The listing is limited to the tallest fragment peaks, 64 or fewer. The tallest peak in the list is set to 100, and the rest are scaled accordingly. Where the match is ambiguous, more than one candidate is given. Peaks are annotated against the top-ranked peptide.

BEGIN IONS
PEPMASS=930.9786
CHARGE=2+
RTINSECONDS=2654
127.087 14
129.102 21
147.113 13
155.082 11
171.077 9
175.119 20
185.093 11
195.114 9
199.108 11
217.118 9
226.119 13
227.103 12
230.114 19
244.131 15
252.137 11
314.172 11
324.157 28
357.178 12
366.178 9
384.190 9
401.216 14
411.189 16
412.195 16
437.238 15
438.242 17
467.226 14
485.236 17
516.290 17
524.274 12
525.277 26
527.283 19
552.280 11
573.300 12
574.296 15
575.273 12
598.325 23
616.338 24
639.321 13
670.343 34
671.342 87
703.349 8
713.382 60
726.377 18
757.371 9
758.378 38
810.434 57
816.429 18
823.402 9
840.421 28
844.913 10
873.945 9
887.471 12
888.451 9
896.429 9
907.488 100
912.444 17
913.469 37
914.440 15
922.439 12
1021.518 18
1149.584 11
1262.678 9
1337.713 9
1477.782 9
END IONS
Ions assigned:
m/z 147.11: y(1)
m/z 616.34: y(6)
m/z 713.38: y(7)
m/z 810.43: y(8)
m/z 907.49: y(9)
m/z 1021.52: y(10)
m/z 1149.58: y(11)
m/z 1262.68: y(12)
m/z 1477.78: y(14)
m/z 873.95: y(17)++
m/z 384.19: b(4)
m/z 840.42: b(8)
m/z 129.10: y(1)-H2O
m/z 598.33: y(6)-H2O
m/z 816.43: y(16)-H2O++
m/z 366.18: b(4)-H2O
m/z 823.40: b(8)-NH3
m/z 357.18: int. PTAS
m/z 485.24: int. PTASQ
m/z 573.30: int. PPPPPS
Possible peptides:
#1 (+43.01)-APTASQIQNPPPPPSSTK, probability 75%

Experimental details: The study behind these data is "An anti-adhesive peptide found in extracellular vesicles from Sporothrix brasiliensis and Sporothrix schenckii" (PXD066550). Source species: Sporothrix sp. The digesting enzyme was trypsin. Tandem mass spectra were obtained on Orbitrap Exploris 480 by means of HCD fragmentation.